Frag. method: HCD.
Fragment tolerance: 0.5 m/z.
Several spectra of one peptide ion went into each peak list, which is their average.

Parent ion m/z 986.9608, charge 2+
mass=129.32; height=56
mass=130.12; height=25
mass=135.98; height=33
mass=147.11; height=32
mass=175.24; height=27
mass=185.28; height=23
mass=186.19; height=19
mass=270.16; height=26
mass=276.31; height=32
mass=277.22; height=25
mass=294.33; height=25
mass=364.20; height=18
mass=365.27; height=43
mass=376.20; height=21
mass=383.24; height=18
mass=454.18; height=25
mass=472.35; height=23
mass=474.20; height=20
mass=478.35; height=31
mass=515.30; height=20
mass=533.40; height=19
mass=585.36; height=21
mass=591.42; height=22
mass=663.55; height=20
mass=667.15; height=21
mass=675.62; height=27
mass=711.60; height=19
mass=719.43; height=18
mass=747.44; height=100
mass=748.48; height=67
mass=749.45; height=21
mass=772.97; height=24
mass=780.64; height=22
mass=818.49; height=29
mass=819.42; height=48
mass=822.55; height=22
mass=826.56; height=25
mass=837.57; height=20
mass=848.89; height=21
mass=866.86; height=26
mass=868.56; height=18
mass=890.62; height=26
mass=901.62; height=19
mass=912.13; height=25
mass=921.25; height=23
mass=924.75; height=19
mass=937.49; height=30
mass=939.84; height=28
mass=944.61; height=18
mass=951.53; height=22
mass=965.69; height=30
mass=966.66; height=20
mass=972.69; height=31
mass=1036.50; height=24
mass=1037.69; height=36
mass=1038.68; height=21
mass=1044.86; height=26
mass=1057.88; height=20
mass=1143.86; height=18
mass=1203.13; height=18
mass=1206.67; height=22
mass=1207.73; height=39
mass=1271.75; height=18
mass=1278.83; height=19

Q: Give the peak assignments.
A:
147.11: y1 +K
294.33: y2 +F
365.27: y3 +A
478.35: y4 +I
747.44: y7 +PGD
818.49: y8 +A
965.69: y9 +M[Oxidation]
1036.50: y10 +A
1206.67: y12 +GL
937.49: b10
474.20: b5-H2O
276.31: b3 or y2-H2O
966.66: y9 13C

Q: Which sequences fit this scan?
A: GAFESM[Oxidation]GAGLAM[Oxidation]APGDIAFK
Est. probability: 99%
Also possible: n/a

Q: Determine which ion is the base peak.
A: Ion: y7. m/z: 747.44. Corresponds to the last 7 residues (PGDIAFK), charge 1+.

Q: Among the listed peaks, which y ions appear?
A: y1, y2, y3, y4, y7, y8, y9, y10 and y12.